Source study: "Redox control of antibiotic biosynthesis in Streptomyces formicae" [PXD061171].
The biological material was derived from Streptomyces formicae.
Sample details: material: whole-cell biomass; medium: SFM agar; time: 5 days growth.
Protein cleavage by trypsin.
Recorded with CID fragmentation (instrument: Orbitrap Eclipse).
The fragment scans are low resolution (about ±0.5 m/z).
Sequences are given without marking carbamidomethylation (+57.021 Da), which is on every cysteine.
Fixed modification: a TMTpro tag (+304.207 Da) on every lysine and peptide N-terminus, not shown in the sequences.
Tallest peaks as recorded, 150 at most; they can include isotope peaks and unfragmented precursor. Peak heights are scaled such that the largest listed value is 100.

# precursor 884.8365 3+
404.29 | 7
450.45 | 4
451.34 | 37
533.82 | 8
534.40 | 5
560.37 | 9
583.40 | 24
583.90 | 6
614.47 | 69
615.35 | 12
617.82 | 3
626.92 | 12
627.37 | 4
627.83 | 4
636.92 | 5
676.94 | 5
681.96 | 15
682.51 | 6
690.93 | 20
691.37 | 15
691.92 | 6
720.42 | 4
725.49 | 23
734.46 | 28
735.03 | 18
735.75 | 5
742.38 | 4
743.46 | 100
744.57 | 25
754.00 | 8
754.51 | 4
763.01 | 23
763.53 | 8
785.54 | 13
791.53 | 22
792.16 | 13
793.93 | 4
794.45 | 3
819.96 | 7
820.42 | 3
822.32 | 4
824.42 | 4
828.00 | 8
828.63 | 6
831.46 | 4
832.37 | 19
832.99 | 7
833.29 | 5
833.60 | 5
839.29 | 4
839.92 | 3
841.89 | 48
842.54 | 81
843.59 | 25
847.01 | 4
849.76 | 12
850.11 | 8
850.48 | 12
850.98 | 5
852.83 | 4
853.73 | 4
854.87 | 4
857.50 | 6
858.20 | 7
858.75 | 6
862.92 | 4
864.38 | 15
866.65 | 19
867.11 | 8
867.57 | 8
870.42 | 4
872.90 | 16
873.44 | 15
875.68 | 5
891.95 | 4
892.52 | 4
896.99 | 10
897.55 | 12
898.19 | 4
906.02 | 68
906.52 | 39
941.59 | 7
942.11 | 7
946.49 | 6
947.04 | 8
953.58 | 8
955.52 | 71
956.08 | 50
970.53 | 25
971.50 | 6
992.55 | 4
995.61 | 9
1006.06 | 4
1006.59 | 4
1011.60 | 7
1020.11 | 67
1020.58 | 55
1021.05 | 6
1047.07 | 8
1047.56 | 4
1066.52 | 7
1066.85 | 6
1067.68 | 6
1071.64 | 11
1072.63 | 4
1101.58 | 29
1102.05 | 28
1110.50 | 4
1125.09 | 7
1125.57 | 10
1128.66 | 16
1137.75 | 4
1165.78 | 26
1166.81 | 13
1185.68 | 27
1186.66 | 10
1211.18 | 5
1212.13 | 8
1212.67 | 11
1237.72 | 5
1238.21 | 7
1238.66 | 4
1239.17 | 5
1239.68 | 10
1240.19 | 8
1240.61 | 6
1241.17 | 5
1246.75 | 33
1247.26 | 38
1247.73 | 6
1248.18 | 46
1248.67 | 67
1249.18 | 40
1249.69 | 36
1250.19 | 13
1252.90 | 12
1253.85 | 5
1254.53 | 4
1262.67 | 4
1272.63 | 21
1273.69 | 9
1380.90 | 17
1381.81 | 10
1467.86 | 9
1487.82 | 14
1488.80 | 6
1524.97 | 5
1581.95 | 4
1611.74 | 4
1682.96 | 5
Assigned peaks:
451.34 → y1
614.47 → y2
743.46 → y3
842.54 → y4
1071.64 → y6
1128.66 → y7
1185.68 → y8
1272.63 → y9
1487.82 → y11
793.93 → y12^2
1047.07 → y18^2
1125.57 → y19^2
404.29 → b1
560.37 → b2
785.54 → b5
995.61 → b7
1165.78 → b9
583.40 → b9^2
1252.90 → b10
626.92 → b10^2
1380.90 → b11
690.93 → b11^2
1467.86 → b12
734.46 → b12^2
1524.97 → b13
763.01 → b13^2
1581.95 → b14
791.53 → b14^2
1682.96 → b15
841.89 → b15^2
906.02 → b16^2
955.52 → b17^2
1020.11 → b18^2
1101.58 → b19^2
953.58 → y5-NH3
681.96 → b11-H2O^2
896.99 → b16-H2O^2
725.49 → y3-H2O or b12-H2O^2
615.35 → y2 iso1
843.59 → y4 iso1
1072.63 → y6 iso1
1166.81 → b9 iso1
1186.66 → y8 iso1
1253.85 → b10 iso1
1273.69 → y9 iso1
1381.81 → b11 iso1
1488.80 → y11 iso1
Proposed sequence: VRPGAPLAVSQSGGTQVEYK [very high]
Modified residues: only the fixed ones | Matched intensity: 50% | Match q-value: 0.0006 | Protein: Neprosin PEP catalytic domain-containing protein (KY5_7519, A0A291QLY1) | Organism: Streptomyces formicae | Neutral mass: 2651.488 Da | Residues whose order the peaks leave open: P3-A5, P6-L7